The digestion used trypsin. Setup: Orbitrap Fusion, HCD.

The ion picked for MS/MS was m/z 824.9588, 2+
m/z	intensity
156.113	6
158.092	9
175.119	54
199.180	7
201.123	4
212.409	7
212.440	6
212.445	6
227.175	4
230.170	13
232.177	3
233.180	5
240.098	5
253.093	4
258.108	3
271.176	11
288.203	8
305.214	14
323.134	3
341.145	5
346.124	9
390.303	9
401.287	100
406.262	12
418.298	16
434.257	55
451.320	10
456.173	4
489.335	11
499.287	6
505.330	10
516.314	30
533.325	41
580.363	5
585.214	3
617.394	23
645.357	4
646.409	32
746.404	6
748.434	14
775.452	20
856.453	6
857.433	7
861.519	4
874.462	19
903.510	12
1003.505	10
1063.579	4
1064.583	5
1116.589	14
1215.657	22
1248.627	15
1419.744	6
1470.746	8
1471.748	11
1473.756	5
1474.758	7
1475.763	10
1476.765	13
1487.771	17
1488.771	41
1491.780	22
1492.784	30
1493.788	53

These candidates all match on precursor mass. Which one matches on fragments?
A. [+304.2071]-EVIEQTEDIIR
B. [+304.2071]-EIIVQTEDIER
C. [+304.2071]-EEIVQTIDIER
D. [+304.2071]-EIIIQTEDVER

Option: A; peptide: [+304.2071]-EVIEQTEDIIR.

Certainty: 0.99
Annotation: [(158.092, "y1-NH3+"), (175.119, "y1+"), (199.180, "internal-II-CO"), (227.175, "internal-II"), (240.098, "internal-EQ-H2O"), (258.108, "internal-EQ"), (271.176, "y2-NH3+"), (288.203, "y2+"), (305.214, "whole tag"), (346.124, "internal-TED"), (401.287, "y3+"), (406.262, "a1+"), (434.257, "b1+"), (499.287, "y4-NH3+"), (505.330, "a2+"), (516.314, "y4+"), (533.325, "b2+"), (645.357, "y5+"), (646.409, "b3+"), (746.404, "y6+"), (775.452, "b4+"), (856.453, "y7-H2O+"), (857.433, "y7-NH3+"), (874.462, "y7+"), (903.510, "b5+"), (1003.505, "y8+"), (1116.589, "y9+"), (1215.657, "y10+"), (1248.627, "b8+")]
Apparently also in the isolation window: [+304.2071]-LAQMISDHNDADFEEK[+304.2071] (3+, m/z 824.42): y1+ 451.320, b2+ 489.335, y2+ 580.363, b3+ 617.394, b4+ 748.434, b5+ 861.519, b7+ 1063.579